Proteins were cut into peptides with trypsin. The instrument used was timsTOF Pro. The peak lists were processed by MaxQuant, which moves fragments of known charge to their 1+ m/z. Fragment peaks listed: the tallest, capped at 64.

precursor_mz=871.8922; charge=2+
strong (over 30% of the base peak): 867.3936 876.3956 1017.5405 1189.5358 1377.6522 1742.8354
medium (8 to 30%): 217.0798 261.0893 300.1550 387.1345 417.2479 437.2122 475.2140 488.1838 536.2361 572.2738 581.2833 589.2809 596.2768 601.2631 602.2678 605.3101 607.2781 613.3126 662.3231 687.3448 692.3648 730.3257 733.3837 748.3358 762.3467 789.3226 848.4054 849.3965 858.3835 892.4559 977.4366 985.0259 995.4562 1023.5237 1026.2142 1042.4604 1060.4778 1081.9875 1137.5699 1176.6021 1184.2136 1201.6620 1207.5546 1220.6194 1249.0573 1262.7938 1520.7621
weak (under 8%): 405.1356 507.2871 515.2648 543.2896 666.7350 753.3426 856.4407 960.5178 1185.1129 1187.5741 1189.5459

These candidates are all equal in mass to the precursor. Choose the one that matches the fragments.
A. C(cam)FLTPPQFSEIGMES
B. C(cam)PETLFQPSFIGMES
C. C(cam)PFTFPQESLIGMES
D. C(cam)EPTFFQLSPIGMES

Option B, C(cam)PETLFQPSFIGMES. Matched b and y ion counts: 3 for A, 11 for B, 3 for C and 5 for D.

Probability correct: 99%
Peak assignments:
y2-18 217.0798
int. ME 261.0893
b3 387.1345
b4 488.1838
y5 536.2361
b5 601.2631
b6-18 730.3257
b6 748.3358
a7 848.4054
b7-18 858.3835
y8 867.3936
b7 876.3956
y9-18 977.4366
y9 995.4562
b9-18 1042.4604
b9 1060.4778
b10-18 1189.5358
b10 1207.5546
b12 1377.6522